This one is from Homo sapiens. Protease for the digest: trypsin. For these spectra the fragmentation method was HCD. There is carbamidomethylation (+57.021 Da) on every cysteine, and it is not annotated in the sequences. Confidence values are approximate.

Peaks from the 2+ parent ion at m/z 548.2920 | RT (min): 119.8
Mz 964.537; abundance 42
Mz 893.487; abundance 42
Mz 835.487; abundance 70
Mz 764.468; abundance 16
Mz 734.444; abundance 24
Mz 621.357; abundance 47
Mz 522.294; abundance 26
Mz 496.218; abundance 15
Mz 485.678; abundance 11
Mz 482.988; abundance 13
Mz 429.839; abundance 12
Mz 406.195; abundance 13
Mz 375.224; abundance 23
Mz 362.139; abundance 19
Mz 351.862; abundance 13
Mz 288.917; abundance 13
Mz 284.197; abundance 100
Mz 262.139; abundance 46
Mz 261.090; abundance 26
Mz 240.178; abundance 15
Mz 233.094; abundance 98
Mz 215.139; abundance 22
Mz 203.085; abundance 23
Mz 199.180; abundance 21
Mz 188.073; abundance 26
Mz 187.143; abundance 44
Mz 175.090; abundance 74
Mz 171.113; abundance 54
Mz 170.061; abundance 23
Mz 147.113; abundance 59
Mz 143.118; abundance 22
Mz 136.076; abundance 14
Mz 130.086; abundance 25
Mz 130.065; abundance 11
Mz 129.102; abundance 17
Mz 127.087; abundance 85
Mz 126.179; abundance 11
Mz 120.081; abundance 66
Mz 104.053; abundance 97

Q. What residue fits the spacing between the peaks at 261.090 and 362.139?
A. That is a gap of 101.049, so it matches threonine (T) (residue mass 101.048).

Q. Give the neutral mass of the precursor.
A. It is 1094.569 Da, since (m/z − 1.00728) × 2 gives that value.

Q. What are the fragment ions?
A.
104.053 immonium M
120.081 immonium F
129.102 y1-H2O
130.086 y1-NH3
147.113 y1
187.143 int(TI-CO)
215.139 int(TI)
233.094 a2
261.090 b2
262.139 y2
362.139 b3
375.224 y3
522.294 y4
621.357 y5
734.444 y6
835.487 y7
964.537 y8

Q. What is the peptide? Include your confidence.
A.
- METIVFLDK (prob. 0.99)

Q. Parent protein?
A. Protein-L-isoaspartate O-methyltransferase domain-containing protein 2 (PCMTD2, Q9NV79), residues 287 to 295.

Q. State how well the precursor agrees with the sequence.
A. Error +1.2 ppm vs. calculated m/z 548.2914.

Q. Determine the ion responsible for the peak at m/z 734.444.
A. m/z 734.444 is assigned as y6, that is, the last 6 residues (IVFLDK), charge 1+.

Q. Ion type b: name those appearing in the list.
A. b2 and b3.